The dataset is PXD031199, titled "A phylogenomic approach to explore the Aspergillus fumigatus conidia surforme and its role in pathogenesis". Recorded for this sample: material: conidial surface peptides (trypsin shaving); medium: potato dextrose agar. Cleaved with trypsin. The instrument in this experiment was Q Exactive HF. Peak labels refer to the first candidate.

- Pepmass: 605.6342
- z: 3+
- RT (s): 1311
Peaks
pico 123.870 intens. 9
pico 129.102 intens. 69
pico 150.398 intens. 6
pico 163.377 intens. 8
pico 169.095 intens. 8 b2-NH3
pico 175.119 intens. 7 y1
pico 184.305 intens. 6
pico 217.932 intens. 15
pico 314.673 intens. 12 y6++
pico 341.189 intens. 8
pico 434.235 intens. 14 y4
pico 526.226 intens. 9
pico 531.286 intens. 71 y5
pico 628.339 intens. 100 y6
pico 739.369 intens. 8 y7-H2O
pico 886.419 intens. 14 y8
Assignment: KGNEKDKEEEPPASTR, probable
Modifications: none
Error: +0.1 ppm
Intensity explained: 64%
Backbone bonds with an ion: 5 of 15
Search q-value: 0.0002
Measured neutral mass: 1813.881 Da